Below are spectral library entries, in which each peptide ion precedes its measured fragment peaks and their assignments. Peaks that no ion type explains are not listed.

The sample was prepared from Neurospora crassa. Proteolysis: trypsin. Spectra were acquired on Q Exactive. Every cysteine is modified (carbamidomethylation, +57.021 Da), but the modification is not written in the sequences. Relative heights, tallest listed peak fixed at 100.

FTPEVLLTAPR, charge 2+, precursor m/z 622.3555
[227.103,100%] = internal-PE
[769.493,64%] = y7+
[670.425,64%] = y6+
[120.081,59%] = imm(F)
[326.172,55%] = internal-PEV
[557.341,54%] = y5+
[995.591,51%] = y9+
[199.108,46%] = internal-TP
[444.257,41%] = y4+
[221.129,39%] = a2+
[898.536,36%] = y8+
[255.146,24%] = y2-NH3+
[175.119,23%] = y1+
[343.209,17%] = y3+
[439.254,15%] = internal-PEVL
[272.173,15%] = y2+
[187.144,15%] = internal-LT-CO
[249.124,14%] = b2+
[215.139,11%] = internal-LT
[201.123,10%] = internal-EV-CO
[171.113,7%] = internal-TP-CO
[185.165,7%] = internal-VL-CO
[213.160,4%] = internal-VL
[229.118,4%] = internal-EV
[112.087,3%] = imm(R-NH3)
[197.128,3%] = internal-LT-H2O
Confidence: high, 99%

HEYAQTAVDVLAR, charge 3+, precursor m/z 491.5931
[110.072,100%] = imm(H)
[175.119,52%] = y1+
[458.308,23%] = y4+
[573.336,22%] = y5+
[136.076,19%] = imm(Y)
[672.402,16%] = y6+
[501.212,15%] = b4+
[267.109,13%] = b2+
[158.093,13%] = y1-NH3+
[101.071,10%] = imm(Q)
[430.173,10%] = b3+
[359.240,10%] = y3+
[412.163,9%] = b3-H2O+
[712.304,9%] = b6-H2O+
[187.109,7%] = internal-VD-CO
[629.264,7%] = b5+
[112.088,4%] = imm(R-NH3)
[356.655,4%] = b6-H2O++
[215.103,3%] = internal-VD
Confidence: fairly high, 90%